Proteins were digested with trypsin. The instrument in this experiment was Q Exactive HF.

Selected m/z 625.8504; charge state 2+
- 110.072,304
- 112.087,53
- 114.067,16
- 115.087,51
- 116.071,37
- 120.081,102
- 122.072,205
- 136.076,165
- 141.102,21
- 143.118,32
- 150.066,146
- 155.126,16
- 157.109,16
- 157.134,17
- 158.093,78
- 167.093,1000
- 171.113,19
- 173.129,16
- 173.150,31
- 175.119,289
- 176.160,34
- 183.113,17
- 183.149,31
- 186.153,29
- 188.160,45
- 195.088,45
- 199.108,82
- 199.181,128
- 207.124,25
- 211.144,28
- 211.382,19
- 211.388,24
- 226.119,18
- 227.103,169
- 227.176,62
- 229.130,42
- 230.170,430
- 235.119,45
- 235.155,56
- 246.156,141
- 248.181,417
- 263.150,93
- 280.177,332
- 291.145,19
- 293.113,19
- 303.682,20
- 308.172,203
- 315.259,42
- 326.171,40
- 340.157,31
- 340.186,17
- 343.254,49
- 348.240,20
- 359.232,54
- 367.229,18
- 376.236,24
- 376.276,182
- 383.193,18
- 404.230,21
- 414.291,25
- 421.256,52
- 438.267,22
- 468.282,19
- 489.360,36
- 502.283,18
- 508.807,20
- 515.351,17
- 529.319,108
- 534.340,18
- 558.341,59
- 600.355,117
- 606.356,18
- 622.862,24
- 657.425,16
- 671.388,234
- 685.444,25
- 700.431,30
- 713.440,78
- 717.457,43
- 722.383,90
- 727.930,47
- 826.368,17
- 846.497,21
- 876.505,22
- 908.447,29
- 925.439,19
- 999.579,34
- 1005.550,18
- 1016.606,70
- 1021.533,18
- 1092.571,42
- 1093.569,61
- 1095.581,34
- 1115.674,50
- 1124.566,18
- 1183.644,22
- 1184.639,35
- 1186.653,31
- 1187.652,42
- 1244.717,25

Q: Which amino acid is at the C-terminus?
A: R (arginine).

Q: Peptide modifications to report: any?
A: Yes, the peptide carries a TMT 6/10/11-plex tag on the N-terminus.

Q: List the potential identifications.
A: (tmt)-LADAIYEAR
Estimated confidence: high, 99%
Alternatives: -

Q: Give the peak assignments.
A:
  112.087 imm. R-NH3
  136.076 imm. Y
  157.109 y1-H2O
  158.093 y1-NH3
  175.119 y1
  229.130 y2-NH3
  230.170 whole tag
  246.156 y2
  315.259 a1
  343.254 b1
  414.291 b2
  529.319 b3
  600.355 b4
  685.444 a5
  713.440 b5
  722.383 y6
  876.505 b6
  908.447 y8
  1005.550 b7

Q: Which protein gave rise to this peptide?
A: Small ribosomal subunit protein uS2 (rpsB, Q31K59), residues 217 to 225; number of other genes with the same peptide: 1.

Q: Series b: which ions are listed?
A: b1, b2, b3, b4, b5, b6 and b7.

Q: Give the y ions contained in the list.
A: y1, y2, y6 and y8.